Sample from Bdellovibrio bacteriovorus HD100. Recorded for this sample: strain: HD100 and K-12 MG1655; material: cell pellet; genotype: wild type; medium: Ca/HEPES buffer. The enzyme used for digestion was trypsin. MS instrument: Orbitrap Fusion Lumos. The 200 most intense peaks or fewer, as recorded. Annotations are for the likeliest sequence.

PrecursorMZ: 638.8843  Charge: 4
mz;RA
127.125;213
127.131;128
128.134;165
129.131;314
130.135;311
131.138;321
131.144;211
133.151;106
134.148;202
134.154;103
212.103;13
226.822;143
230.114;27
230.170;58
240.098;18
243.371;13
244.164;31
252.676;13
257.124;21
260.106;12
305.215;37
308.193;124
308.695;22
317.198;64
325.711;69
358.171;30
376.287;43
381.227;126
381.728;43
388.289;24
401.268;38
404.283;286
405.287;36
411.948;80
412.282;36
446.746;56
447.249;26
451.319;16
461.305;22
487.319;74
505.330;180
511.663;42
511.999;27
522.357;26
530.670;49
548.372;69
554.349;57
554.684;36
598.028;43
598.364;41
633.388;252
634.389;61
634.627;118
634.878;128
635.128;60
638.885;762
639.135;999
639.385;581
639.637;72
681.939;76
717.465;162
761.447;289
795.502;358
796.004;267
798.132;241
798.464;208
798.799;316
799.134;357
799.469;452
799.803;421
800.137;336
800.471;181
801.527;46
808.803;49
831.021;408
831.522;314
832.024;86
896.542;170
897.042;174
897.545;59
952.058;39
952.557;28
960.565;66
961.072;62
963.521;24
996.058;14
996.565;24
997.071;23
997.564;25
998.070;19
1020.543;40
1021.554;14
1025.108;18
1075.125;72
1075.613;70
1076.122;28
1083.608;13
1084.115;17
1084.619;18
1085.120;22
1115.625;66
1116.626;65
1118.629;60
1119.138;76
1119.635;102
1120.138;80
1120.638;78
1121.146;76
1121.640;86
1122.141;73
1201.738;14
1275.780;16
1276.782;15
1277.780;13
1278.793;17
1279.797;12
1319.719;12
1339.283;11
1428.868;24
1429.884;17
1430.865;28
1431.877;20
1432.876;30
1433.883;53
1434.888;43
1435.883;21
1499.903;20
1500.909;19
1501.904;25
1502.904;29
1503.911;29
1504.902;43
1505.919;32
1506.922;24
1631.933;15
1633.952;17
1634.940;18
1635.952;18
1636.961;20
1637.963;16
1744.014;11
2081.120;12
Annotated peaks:
639.14 → parent^4 M+1
638.89 → parent^4
639.39 → parent^4 M+2
831.02 → y10^2
795.50 → y9^2
131.14 → tag reporter
129.13 → tag reporter
831.52 → y10^2 M+1
130.14 → tag reporter
761.45 → b4
404.28 → b1
796.00 → y9^2 M+1
633.39 → b3
127.13 → tag reporter
131.14 → tag reporter
134.15 → tag reporter
505.33 → b2
897.04 → y11^2 M+1
896.54 → y11^2
128.13 → tag reporter
127.13 → tag reporter
634.88 → parent-NH3^4 M+1
634.63 → parent-NH3^4
133.15 → tag reporter
134.15 → tag reporter
832.02 → y10^2 M+2
411.95 → y5^3
681.94 → y6^2
487.32 → b2-H2O
1075.13 → y14^2
639.64 → parent^4 M+3
548.37 → y2
960.57 → y12^2
961.07 → y12^2 M+1
634.39 → b3 M+1
635.13 → parent-NH3^4 M+2
897.55 → y11^2 M+2
554.35 → y10^3
530.67 → y9^3
801.53 → y4
376.29 → a1
598.03 → y11^3
511.66 → y8^3
598.36 → y11^3 M+1
1020.54 → b7
952.06 → y12-NH3^2
401.27 → y4^2
305.22 → tag ion
554.68 → y10^3 M+1
405.29 → b1 M+1
412.28 → y5^3 M+1
358.17 → internal-TQQ
952.56 → y12-NH3^2 M+1
512.00 → y8^3 M+1
230.11 → internal-TQ
963.52 → b6
257.12 → internal-QQ
451.32 → y1
1021.55 → b7 M+1
212.10 → internal-TQ-H2O
260.11 → internal-QM
Candidate: (tmtpro)-VTQQMAGVAEK(tmtpro)PRPK(tmtpro) (confidence 0.99)
Mods: a TMTpro tag on the N-terminus, a TMTpro tag on K11 and a TMTpro tag on K15
Elemental formula: C94[13C]21H197N25[15N]6O30S
Theoretical neutral mass: 2551.5090 Da
Precursor mass error: -0.4 ppm
Matched intensity: 63%
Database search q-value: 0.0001
From protein: Transcription termination/antitermination protein NusG (nusG, Q6MJ02)
Residues: 107-121
Taxon: Bdellovibrio bacteriovorus